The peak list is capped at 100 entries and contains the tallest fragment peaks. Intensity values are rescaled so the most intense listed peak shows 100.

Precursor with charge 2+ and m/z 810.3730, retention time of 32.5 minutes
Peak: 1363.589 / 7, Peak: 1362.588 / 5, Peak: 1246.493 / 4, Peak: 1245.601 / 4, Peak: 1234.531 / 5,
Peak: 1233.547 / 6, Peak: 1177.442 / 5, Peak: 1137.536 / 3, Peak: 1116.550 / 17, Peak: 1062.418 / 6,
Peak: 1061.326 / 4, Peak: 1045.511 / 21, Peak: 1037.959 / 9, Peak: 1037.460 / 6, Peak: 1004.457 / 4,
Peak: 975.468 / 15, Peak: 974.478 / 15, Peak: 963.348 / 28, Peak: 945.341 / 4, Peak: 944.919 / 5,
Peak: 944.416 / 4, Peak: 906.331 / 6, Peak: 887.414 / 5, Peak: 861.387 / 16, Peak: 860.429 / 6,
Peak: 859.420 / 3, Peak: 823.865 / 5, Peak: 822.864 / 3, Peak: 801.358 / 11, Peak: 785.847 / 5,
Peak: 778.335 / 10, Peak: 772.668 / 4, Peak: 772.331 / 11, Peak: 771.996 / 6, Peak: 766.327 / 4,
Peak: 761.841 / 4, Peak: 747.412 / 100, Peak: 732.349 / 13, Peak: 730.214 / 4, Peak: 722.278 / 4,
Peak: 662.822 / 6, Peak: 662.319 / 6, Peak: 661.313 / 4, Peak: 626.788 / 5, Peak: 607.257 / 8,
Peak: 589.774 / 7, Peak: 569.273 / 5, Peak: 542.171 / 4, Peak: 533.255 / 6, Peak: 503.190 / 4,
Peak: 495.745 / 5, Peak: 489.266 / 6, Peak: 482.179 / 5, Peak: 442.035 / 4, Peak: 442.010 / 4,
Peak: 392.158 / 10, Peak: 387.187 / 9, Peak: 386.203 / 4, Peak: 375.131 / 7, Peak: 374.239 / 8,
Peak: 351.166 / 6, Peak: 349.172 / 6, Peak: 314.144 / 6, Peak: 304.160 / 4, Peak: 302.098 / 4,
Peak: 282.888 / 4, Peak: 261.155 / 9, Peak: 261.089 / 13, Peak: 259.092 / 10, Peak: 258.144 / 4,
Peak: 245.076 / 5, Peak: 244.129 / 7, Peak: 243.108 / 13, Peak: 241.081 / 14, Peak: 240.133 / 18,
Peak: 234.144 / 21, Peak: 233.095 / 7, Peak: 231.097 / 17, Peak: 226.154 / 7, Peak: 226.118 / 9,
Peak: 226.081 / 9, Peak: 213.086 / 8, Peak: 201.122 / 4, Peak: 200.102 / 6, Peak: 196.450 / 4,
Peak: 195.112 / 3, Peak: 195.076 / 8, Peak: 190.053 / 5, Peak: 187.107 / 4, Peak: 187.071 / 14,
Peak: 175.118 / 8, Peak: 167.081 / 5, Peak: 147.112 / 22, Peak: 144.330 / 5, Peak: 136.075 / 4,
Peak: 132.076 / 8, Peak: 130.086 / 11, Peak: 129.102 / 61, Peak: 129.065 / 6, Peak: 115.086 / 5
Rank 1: EKEEEDEELDLNK
Confidence in the match: 0.90
Elemental formula: C66H106N16O31
Calculated monoisotopic mass: 1618.7210 Da
Error: +6.5 ppm
Explained intensity: 23%
Bonds covered: 8 of 12
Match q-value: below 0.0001
Neutral mass: 1618.731 Da
Residues whose order the peaks leave open: E1-K2, E7-L9
Ions assigned: 129.102 y1-H2O; 147.112 y1; 240.133 b2-H2O; 975.468 y8; 801.358 prec-H2O²⁺; 130.086 y1-NH3; 387.187 b3; 261.155 y2; 374.239 y3; 244.129 y2-NH3; 1363.589 y11+i; 1233.547 y10; 489.266 y4; 860.429 y7; 1362.588 y11; 1246.493 b10; 258.144 b2
Further peaks fit a co-eluting peptide: MENQAALEAQEQEK [z=2] - 261.089 b2; 375.131 b3; 503.190 b4; 533.255 y4; 661.313 y5; 732.349 y6; 861.387 y7; 974.478 y8; 1045.511 y9; 1116.550 y10

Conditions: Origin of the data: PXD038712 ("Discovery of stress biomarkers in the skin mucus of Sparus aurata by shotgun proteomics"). The biological source of the sample is Sparus aurata. Sample details: material: skin mucus; treatment: hypoxia. Protease: trypsin. Instrument: Q Exactive.